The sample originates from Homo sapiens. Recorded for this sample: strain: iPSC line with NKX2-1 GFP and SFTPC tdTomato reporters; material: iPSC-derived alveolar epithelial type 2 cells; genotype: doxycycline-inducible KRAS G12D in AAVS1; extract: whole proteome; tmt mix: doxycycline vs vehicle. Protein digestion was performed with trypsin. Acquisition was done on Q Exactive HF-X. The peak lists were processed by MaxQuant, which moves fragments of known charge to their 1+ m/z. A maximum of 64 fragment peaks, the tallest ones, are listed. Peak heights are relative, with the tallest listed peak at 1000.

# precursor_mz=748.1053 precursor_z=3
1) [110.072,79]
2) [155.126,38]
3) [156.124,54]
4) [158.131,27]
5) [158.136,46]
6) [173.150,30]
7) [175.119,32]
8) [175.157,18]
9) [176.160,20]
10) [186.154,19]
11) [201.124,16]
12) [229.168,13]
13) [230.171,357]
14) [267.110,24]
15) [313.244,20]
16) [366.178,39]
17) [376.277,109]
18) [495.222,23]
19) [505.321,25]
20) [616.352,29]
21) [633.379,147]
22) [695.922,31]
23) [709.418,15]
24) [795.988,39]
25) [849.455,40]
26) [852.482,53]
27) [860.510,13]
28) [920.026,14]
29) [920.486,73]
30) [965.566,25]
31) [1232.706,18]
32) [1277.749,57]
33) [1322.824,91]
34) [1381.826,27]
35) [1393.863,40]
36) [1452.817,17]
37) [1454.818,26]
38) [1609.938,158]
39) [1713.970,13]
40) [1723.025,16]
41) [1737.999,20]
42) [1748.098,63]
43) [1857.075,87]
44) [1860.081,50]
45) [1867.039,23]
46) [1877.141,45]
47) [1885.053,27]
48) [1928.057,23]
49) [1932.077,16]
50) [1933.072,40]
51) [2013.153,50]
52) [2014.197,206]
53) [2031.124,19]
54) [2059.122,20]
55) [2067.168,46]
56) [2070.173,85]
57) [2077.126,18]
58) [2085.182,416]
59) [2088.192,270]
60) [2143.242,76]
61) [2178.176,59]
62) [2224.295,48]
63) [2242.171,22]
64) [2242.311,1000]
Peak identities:
ion	m/z
p	2242.311
tag ion	230.171
y11	2014.197
b10	1609.938
y3	633.379
y1	376.277
b7	1322.824
imm(H)	110.072
y12	2143.242
y6	920.486
y9	1748.098
y7	1277.749
b5	852.482
y10	1877.141
y5	849.455
b8	1393.863
b3	366.178
y8++	695.922
y3-NH3	616.352
b6	965.566
y2	505.321
b12	1867.039
b4	495.222
b11	1737.999
a2	201.124
Top candidate: VEHEK(+229.16)LK(+229.16)ATDQEK(+229.16) (confidence 0.99)
Modified residues: a TMT 6/10/11-plex tag on K5, a TMT 6/10/11-plex tag on K7 and a TMT 6/10/11-plex tag on K13
Molecular formula: C90[13C]12H171N22[15N]3O30
Precursor mass error: +0.2 ppm
Share of listed intensity explained: 61%
Cleavages seen: 11 of 12
Protein: Kinesin-1 heavy chain (KIF5B, P33176)
Residues: 749-761
Order not fixed by the main ion series: T9-D10